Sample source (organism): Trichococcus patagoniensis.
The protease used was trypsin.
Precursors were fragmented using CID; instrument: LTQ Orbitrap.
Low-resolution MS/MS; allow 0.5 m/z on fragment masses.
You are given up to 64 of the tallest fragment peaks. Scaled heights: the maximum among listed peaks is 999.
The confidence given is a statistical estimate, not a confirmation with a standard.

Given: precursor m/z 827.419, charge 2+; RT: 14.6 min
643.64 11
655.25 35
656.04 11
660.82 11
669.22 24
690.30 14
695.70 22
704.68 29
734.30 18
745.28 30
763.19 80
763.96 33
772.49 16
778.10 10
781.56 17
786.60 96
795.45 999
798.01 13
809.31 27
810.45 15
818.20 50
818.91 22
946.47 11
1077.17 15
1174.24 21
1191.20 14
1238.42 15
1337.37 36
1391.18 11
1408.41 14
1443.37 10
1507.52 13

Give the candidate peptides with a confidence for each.
VSM(+15.99)ENGM(+15.99)KTVEVAVK
Posterior probability: 0.99

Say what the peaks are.
y7: 745.28
b12: 1337.37
b12 2+: 669.22
b13 2+: 704.68
y11-NH3: 1174.24
b7-H2O: 763.19
p-H2O 2+: 818.20